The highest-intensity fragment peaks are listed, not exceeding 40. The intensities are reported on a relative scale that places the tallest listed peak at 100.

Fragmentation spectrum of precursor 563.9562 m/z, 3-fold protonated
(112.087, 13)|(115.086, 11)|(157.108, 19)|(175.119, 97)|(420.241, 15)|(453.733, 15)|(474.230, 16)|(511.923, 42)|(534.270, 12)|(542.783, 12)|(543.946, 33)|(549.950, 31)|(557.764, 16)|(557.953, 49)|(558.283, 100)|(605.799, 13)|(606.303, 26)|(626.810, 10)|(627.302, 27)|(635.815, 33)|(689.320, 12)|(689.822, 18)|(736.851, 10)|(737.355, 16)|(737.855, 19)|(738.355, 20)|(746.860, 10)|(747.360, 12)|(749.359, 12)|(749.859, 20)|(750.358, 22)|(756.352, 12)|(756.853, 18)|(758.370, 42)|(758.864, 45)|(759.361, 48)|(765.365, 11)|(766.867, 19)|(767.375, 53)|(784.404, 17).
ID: [+304.2071]-DGESGRPGRP[+15.9949]GER
Assignment confidence: weak
Neutral mass: 1688.847 Da
Annotation: 112.087 imm(R-NH3), 157.108 y1-H2O, 175.119 y1, 420.241 b1, 453.733 b6^2, 474.230 y4, 534.270 y10-NH3^2, 542.783 y10^2, 557.953 precursor-H2O^3, 558.283 precursor-NH3^3, 606.303 b3, 626.810 y12-H2O^2, 627.302 y12-NH3^2, 635.815 y12^2, 749.859 b12-NH3^2, 750.358 b5, 758.370 b12^2, 767.375 y7-NH3, 784.404 y7

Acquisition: Source species: Homo sapiens. The digesting enzyme was trypsin. How were the spectra acquired? On Orbitrap Exploris 480, using HCD.